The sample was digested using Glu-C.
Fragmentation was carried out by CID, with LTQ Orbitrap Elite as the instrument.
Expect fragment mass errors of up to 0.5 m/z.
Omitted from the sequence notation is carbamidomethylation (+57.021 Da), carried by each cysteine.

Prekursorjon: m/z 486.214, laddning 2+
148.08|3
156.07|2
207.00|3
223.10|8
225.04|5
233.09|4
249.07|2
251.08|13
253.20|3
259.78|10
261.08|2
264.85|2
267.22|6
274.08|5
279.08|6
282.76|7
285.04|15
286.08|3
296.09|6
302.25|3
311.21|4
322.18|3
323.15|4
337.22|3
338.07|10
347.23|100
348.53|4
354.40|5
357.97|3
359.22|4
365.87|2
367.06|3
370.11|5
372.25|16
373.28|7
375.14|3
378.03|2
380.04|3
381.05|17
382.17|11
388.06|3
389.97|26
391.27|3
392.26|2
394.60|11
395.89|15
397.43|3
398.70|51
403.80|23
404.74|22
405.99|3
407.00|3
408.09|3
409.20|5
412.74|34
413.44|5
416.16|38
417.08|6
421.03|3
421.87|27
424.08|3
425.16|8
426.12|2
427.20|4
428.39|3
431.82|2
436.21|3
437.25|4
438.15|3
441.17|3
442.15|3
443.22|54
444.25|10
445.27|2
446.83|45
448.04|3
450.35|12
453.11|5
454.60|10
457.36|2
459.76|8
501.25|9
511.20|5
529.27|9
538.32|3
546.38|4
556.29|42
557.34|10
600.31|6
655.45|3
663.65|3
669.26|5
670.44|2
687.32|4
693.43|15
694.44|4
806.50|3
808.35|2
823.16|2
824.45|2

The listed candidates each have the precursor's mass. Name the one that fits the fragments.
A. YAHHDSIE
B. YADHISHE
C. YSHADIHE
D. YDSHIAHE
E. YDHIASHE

The answer is E. Number of matched b and y ions: 9 for A, 10 for B, 9 for C, 11 for D and 17 for E.

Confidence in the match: 0.99
Peak assignments:
148.08  y1
251.08  a2
261.08  b2-H2O
279.08  b2
285.04  y2
347.23  y6^2
372.25  y3
395.89  y7-H2O^2
412.74  b7^2
416.16  b3
417.08  b3 iso1
425.16  y4-H2O
426.12  y4-H2O iso1
443.22  y4
444.25  y4 iso1
501.25  a4
529.27  b4
538.32  y5-H2O
556.29  y5
557.34  y5 iso1
600.31  b5
687.32  b6
693.43  y6
694.44  y6 iso1
808.35  y7
824.45  b7